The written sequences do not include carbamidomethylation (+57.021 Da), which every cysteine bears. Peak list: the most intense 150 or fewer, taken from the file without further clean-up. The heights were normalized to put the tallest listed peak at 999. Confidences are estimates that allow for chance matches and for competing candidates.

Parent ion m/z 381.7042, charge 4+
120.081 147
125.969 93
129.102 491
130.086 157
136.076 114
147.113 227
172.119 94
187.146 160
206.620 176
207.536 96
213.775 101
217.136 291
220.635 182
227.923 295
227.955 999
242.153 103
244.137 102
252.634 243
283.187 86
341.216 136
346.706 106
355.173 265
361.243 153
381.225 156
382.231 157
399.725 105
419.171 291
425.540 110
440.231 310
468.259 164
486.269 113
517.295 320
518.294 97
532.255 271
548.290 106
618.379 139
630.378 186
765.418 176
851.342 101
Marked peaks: 147.11 (y1), 361.24 (y3), 618.38 (y5), 765.42 (y6), 440.23 (y7²⁺), 419.17 (b3), 532.26 (b4), 129.10 (y1-H2O), 130.09 (y1-NH3), 172.12 (y3-H2O²⁺), 355.17 (b3-CH4SO), 468.26 (b4-CH4SO), 341.22 (internal-ILN)
Hits: {"M(+15.99)RDILNM(+15.99)EKTLK": 0.99}
Modifications: oxidation on M1 and oxidation on M7
Molecular formula: C63H114N18O21S2
Monoisotopic mass: 1522.7847 Da
Mass error: +1.9 ppm
Share of listed intensity explained: 38%
Backbone bonds with an ion: 7 of 11
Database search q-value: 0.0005
Measured neutral mass: 1522.788 Da

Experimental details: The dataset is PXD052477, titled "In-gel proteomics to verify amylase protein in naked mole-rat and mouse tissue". The study's record names Mus musculus and Heterocephalus glaber. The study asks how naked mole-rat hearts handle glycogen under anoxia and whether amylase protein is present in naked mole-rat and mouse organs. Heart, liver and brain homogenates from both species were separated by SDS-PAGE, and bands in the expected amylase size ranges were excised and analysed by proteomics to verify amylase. Conditions of this sample: extract: in-gel tryptic digest. Digest: trypsin. Mass spectrometer: Orbitrap Exploris 480. Fragmentation method: HCD.